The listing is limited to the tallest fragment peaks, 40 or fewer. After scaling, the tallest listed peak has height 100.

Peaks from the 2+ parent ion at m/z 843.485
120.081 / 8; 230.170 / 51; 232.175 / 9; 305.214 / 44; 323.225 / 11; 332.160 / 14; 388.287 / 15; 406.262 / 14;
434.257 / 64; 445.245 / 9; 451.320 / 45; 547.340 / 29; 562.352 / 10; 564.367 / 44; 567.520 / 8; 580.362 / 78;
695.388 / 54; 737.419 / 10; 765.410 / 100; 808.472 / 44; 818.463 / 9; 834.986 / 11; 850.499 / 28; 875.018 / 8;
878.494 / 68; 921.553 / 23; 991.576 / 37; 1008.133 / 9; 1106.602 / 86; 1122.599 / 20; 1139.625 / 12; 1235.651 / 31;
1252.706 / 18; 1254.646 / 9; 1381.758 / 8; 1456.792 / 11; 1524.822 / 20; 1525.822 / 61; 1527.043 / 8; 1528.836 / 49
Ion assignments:
| m/z | ion |
|---|---|
| 451.320 | y1+ +K(+304.21) |
| 580.362 | y2+ +E |
| 695.388 | y3+ +D |
| 808.472 | y4+ +I |
| 921.553 | y5+ +I |
| 1139.625 | y6+ +W(+31.99) |
| 1252.706 | y7+ +L |
| 434.257 | b1+ +(+304.21)-E |
| 547.340 | b2+ +L |
| 765.410 | b3+ +W(+31.99) |
| 878.494 | b4+ +I |
| 991.576 | b5+ +I |
| 1106.602 | b6+ +D |
| 1235.651 | b7+ +E |
| 562.352 | y2-H2O+ |
| 1122.599 | y6-NH3+ |
| 406.262 | a1+ |
| 737.419 | a3+ |
| 850.499 | a4+ |
| 332.160 | LW(+31.99) internal |
| 445.245 | LW(+31.99)I internal |
| 305.214 | cleaved tag |
Proposed peptides:
1) (+304.21)-ELW(+31.99)IIDEK(+304.21) (good, 90%)
Elemental formula: C65[13C]14H126N12[15N]4O23
Calculated monoisotopic mass: 1684.9533 Da
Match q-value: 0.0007
Source protein: Electron transfer flavoprotein-ubiquinone oxidoreductase, mitochondrial (Etfdh, Q921G7)
Measured neutral mass: 1684.955 Da
Residues the ladder does not order: none

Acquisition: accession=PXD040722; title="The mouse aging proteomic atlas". Biological source: Mus musculus. Recorded for this sample: strain: C57BL/6J; genotype: wild type; mixed in run: ages 6, 15, 24 and 30 months. The proteins had been digested by trypsin. Analysis was carried out on Orbitrap Fusion Lumos.